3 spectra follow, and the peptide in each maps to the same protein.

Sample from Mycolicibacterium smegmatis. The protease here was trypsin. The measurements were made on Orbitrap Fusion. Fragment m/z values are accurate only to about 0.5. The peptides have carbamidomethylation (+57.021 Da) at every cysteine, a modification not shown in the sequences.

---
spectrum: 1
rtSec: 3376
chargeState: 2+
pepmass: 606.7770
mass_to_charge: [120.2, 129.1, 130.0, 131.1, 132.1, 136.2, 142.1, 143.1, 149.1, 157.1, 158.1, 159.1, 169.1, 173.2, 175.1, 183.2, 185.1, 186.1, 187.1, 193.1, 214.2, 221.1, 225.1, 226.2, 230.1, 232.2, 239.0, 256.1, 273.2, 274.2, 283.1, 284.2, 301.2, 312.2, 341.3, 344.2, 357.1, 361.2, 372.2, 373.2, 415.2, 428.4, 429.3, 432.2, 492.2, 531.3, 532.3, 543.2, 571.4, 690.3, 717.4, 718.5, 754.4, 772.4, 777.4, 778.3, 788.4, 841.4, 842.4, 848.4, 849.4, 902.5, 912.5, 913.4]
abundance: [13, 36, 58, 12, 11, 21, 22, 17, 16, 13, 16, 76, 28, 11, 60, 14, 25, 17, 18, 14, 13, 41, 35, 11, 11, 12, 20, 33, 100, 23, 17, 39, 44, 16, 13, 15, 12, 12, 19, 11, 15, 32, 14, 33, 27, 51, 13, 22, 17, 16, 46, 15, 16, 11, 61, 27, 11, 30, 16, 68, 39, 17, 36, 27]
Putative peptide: NWASFDAM[+15.9949]VR
ID confidence: 99%
Fragment annotation:
273.2: a2
159.1: immonium W
175.1: y1
301.2: b2
284.2: b2-NH3
912.5: y8
256.1: y2-H2O
841.4: y7
492.2: y4
913.4: y8+i
274.2: y2
372.2: b3
283.1: b2-H2O
754.4: y6
842.4: y7+i
158.1: y1-NH3
344.2: a3
120.2: immonium F
157.1: y1-H2O

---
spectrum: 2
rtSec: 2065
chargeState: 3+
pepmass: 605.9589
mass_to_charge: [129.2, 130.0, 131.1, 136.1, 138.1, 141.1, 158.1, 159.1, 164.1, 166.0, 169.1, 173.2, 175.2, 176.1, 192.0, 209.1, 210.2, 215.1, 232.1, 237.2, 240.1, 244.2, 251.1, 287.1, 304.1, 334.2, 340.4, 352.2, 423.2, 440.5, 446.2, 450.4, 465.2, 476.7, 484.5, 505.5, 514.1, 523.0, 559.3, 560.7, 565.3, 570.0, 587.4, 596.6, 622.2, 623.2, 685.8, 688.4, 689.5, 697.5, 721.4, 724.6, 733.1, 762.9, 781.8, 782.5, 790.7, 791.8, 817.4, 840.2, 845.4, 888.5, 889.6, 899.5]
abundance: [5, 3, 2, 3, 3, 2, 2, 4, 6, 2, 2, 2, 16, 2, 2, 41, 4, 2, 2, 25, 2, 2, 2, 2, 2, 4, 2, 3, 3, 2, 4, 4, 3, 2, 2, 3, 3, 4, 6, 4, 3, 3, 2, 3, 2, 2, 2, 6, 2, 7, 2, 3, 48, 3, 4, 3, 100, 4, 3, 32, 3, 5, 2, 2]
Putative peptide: HVDAGYERAEEIAAER
ID confidence: 99%
Fragment annotation:
790.7: y14²⁺
733.1: y13²⁺
209.1: a2
840.2: y15²⁺
237.2: b2
175.2: y1
697.5: y12²⁺
559.3: y5
688.4: y6
888.5: y8
523.0: y9²⁺
446.2: y4
817.4: y7
136.1: immonium Y
423.2: b4
352.2: b3
721.4: b13²⁺
587.4: y10²⁺
689.5: y6+i
889.6: y8+i

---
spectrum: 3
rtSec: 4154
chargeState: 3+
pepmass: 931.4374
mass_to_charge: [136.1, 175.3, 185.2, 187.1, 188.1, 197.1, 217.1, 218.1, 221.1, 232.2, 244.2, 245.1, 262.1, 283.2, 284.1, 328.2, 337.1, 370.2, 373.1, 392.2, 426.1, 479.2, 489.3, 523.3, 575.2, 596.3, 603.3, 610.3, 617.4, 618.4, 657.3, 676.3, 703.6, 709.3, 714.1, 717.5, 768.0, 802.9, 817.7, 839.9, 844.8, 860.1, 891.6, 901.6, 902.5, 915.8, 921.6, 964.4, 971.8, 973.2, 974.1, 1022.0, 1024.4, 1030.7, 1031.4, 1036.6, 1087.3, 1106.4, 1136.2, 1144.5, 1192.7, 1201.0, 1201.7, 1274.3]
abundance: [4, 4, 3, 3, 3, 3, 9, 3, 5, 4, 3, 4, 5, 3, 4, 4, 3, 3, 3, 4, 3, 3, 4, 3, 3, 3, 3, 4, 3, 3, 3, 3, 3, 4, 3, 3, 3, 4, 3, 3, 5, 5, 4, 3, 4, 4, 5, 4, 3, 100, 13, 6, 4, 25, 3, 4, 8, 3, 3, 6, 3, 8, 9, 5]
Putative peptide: MLM[+15.9949]NNLDPENAERPDDLVVYGGTGR
ID confidence: 95%
Runners-up: M[+15.9949]LMNNLDPENAERPDDLVVYGGTGR, 5%
The doubt is over which residue is modified.
Fragment annotation for the leading candidate:
973.2: y18²⁺
1030.7: y19²⁺
217.1: a2
1201.0: y22²⁺
1087.3: y20²⁺
921.6: y9
860.1: y16²⁺
175.3: y1
1036.6: y10
392.2: b3
610.3: y6
136.1: immonium Y
802.9: y15²⁺
245.1: b2
232.2: y2

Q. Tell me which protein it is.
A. Urocanate hydratase (hutU, A0QRN3).

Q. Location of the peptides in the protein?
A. MLMNNLDPENAERPDDLVVYGGTGR (28-52), NWASFDAMVR (56-65), HVDAGYERAEEIAAER (527-542).

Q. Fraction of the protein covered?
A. Coverage 9% (51/552 residues).